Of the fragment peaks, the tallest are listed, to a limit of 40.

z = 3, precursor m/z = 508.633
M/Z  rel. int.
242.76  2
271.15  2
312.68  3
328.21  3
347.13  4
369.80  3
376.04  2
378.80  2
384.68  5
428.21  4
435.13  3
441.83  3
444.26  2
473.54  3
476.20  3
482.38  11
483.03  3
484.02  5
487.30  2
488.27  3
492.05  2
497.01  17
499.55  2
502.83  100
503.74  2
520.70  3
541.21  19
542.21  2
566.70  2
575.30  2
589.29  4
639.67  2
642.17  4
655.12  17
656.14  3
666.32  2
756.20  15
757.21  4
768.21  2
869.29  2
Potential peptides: {"[TMT6plex]-VVITNLNGHTAR": "high"}
Modifications: a TMT 6/10/11-plex tag on the N-terminus | Molecular formula: C63[13C]4H115N20[15N]O19 | Calculated mass: 1522.8783 Da | Share of listed intensity explained: 72% | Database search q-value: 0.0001 | Precursor neutral mass: 1522.877 Da | Stretches of unproven order: V1-V2, I3-T4, N7-G8, T10-R12
Identified fragments:
328.21 y6++
347.13 y3
384.68 y7++
428.21 b2
435.13 b6++
441.83 y8++
484.02 y4
502.83 precursor-H2O+++
520.70 b8++
541.21 y5 or b3
642.17 b4
655.12 y6
656.14 y6 isotope
756.20 b5
757.21 b5 isotope
768.21 y7
869.29 b6

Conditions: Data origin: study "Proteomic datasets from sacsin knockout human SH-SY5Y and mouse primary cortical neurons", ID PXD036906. The origin of the sample is Mus musculus. The digesting enzyme was trypsin. Frag. method: CID. Low-resolution MS/MS; allow 0.5 m/z on fragment masses.